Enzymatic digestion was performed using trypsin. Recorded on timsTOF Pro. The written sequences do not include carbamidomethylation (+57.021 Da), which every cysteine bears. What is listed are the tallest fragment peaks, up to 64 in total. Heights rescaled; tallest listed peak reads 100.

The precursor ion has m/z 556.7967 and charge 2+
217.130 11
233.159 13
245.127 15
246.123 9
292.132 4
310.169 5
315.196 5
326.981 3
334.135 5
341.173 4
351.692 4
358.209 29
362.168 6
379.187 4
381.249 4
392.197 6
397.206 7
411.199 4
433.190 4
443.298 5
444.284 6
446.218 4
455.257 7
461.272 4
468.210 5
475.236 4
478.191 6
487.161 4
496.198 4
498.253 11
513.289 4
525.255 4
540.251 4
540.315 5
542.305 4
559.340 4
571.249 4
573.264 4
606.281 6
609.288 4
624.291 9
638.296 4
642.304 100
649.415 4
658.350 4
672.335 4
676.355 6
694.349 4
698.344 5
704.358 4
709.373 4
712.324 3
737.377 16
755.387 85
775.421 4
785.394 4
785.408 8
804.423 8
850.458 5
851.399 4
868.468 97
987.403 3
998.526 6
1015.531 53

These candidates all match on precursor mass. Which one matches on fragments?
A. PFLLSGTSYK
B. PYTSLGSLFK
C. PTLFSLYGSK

Selected: A, PFLLSGTSYK.

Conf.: 99%
Assignments: {"a2": 217.130, "b2": 245.127, "y2": 310.169, "b3": 358.209, "y3": 397.206, "internal-FLLS": 461.272, "y4": 498.253, "b5-H2O": 540.315, "y6-H2O": 624.291, "y6": 642.304, "y7-H2O": 737.377, "y7": 755.387, "b8-H2O": 785.408, "y8-H2O": 850.458, "y8": 868.468, "y9": 1015.531}